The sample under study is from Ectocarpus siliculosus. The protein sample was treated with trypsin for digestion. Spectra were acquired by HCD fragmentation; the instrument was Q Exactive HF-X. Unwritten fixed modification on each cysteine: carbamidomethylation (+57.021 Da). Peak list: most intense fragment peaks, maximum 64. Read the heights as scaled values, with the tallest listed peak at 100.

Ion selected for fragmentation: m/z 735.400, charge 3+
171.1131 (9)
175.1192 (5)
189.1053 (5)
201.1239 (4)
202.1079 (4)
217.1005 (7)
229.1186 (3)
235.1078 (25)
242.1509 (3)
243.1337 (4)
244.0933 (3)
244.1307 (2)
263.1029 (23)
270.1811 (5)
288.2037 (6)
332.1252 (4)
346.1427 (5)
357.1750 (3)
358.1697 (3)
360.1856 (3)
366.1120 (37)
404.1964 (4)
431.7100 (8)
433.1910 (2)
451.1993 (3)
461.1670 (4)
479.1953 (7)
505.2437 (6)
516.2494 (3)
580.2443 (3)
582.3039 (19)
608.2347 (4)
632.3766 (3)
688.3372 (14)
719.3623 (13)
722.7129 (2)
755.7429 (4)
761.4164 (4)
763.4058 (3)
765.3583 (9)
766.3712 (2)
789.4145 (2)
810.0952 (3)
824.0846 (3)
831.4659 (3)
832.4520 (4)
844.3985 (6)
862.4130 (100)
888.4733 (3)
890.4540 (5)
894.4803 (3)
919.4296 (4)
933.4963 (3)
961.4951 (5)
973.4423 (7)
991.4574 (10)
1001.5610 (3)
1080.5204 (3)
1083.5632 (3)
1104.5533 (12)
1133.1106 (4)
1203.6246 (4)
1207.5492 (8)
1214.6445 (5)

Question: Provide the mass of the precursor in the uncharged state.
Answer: (m/z − 1.00728) × 3 = 2203.178 Da.

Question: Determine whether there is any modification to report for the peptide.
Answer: Negative.

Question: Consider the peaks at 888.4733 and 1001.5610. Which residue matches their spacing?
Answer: The spacing comes out at 113.0877. That corresponds to leucine or isoleucine (L/I), residue mass 113.0841.

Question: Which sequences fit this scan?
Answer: AVVFDKIDIVGNTIHPFYR, 0.99

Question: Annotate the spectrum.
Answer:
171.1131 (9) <b2>
175.1192 (5) <y1>
189.1053 (5) <?>
201.1239 (4) <?>
202.1079 (4) <?>
217.1005 (7) <?>
229.1186 (3) <?>
235.1078 (25) <?>
242.1509 (3) <?>
243.1337 (4) <y3^2>
244.0933 (3) <?>
244.1307 (2) <?>
263.1029 (23) <?>
270.1811 (5) <b3>
288.2037 (6) <?>
332.1252 (4) <?>
346.1427 (5) <?>
357.1750 (3) <?>
358.1697 (3) <?>
360.1856 (3) <y5^2>
366.1120 (37) <?>
404.1964 (4) <?>
431.7100 (8) <?>
433.1910 (2) <?>
451.1993 (3) <?>
461.1670 (4) <?>
479.1953 (7) <?>
505.2437 (6) <?>
516.2494 (3) <?>
580.2443 (3) <?>
582.3039 (19) <y4>
608.2347 (4) <?>
632.3766 (3) <?>
688.3372 (14) <?>
719.3623 (13) <y5>
722.7129 (2) <?>
755.7429 (4) <?>
761.4164 (4) <?>
763.4058 (3) <?>
765.3583 (9) <?>
766.3712 (2) <?>
789.4145 (2) <?>
810.0952 (3) <?>
824.0846 (3) <?>
831.4659 (3) <?>
832.4520 (4) <y6>
844.3985 (6) <?>
862.4130 (100) <?>
888.4733 (3) <b8>
890.4540 (5) <?>
894.4803 (3) <y15^2>
919.4296 (4) <?>
933.4963 (3) <y7>
961.4951 (5) <?>
973.4423 (7) <?>
991.4574 (10) <?>
1001.5610 (3) <b9>
1080.5204 (3) <?>
1083.5632 (3) <?>
1104.5533 (12) <y9>
1133.1106 (4) <?>
1203.6246 (4) <y10>
1207.5492 (8) <?>
1214.6445 (5) <?>